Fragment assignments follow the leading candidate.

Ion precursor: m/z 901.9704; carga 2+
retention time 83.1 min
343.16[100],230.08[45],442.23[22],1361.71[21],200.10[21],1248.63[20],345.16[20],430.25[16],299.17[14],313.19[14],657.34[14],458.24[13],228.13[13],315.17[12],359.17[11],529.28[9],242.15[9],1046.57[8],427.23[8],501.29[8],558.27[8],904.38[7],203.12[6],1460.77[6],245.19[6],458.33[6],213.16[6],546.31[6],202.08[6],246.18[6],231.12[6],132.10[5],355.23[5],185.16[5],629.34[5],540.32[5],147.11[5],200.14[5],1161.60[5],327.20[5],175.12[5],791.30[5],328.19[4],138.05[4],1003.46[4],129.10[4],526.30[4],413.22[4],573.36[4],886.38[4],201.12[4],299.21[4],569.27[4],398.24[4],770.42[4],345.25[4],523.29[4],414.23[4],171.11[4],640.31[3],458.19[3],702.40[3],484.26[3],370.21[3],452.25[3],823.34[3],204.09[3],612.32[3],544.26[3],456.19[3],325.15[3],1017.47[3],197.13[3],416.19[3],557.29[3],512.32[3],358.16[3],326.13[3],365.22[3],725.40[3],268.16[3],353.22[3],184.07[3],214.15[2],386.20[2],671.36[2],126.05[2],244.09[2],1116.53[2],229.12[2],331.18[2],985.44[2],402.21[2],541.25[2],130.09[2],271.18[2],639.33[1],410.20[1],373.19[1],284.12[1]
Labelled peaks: 129.10 (y1-H2O), 130.09 (y1-NH3), 147.11 (y1), 185.16 (internal LV-CO), 201.12 (internal IS), 202.08 (a2), 213.16 (internal LV), 229.12 (internal DL), 230.08 (b2), 246.18 (y2), 315.17 (a3), 325.15 (b3-H2O), 326.13 (b3-NH3), 328.19 (internal DLV), 343.16 (b3), 345.25 (y3), 358.16 (internal LED), 414.23 (a4), 442.23 (b4), 458.33 (y4), 573.36 (y5), 702.40 (y6), 1046.57 (y10), 1161.60 (y11), 1248.63 (y12), 1361.71 (y13), 1460.77 (y14)
Plausible peptides:
#1 NDLVISDGSSLEDLVVK - 0.99
Modifications: none
Elemental formula: C77H131N19O30
Error: -2.6 ppm
Bonds covered: 12 of 16
From protein: Polyadenylate-binding protein-interacting protein 2 (PAIP2, Q9BPZ3)
Residues: 92-108
Taxon: Homo sapiens
Stretches of unproven order: N1-D2, G8-L11

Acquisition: The sample material stems from Homo sapiens. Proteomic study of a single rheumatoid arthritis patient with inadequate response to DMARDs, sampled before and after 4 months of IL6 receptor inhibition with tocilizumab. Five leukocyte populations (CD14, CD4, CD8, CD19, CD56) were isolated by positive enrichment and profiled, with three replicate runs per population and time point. Which fragmentation method? HCD.